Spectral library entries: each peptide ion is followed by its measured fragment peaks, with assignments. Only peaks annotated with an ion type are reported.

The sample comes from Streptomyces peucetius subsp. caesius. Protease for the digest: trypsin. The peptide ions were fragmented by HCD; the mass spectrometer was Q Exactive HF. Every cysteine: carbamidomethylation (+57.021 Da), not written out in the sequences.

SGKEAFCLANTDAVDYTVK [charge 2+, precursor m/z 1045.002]
147.113, 39 [y1] | 186.124, 33 [internal GK] | 201.088, 7 [internal EA] | 216.098, 6 [internal NT] |
246.126, 7 [internal CL-CO] | 246.182, 40 [y2] | 255.146, 11 [b3-H2O] | 273.157, 33 [b3] |
274.122, 8 [internal CL] | 279.097, 6 [internal DY] | 286.141, 9 [internal DAV] | 308.107, 8 [internal FC] |
311.170, 7 [internal KEA-H2O] | 329.182, 11 [internal KEA] | 345.158, 8 [internal CLA] | 347.229, 46 [y3] |
348.156, 10 [internal EAF] | 379.144, 13 [internal AFC] | 384.190, 58 [b4-H2O] | 402.201, 89 [b4] |
445.242, 12 [a5] | 455.227, 25 [b5-H2O] | 473.237, 84 [b5] | 476.249, 11 [internal KEAF] |
479.213, 8 [internal VDYT] | 492.283, 11 [y4-H2O] | 510.292, 93 [y4] | 592.311, 19 [a6] |
602.291, 21 [b6-H2O] | 607.310, 8 [y5-H2O] | 620.305, 71 [b6] | 625.321, 67 [y5] |
724.388, 20 [y6] | 762.319, 11 [b7-H2O] | 780.337, 29 [b7] | 795.425, 52 [y7] |
800.381, 6 [y14-NH3^2] | 875.400, 10 [b8-H2O] | 876.384, 6 [b8-NH3] | 893.419, 39 [b8] |
910.451, 25 [y8] | 964.458, 34 [b9] | 972.966, 7 [y17^2] | 1011.497, 27 [y9] |
1036.494, 14 [prec-NH3^2] | 1078.495, 12 [b10] | 1108.509, 12 [y10-NH3] | 1125.542, 72 [y10] |
1178.560, 9 [y11-H2O] | 1179.543, 14 [b11] | 1196.580, 100 [y11] | 1294.563, 14 [b12] |
1309.665, 58 [y12] | 1365.611, 8 [b13] | 1452.660, 12 [y13-NH3] | 1464.676, 14 [b14] |
1469.696, 85 [y13] | 1579.694, 17 [b15] | 1616.764, 64 [y14] | 1687.796, 41 [y15] |
1742.753, 7 [b16] | 1816.862, 17 [y16]
Reliability: 99%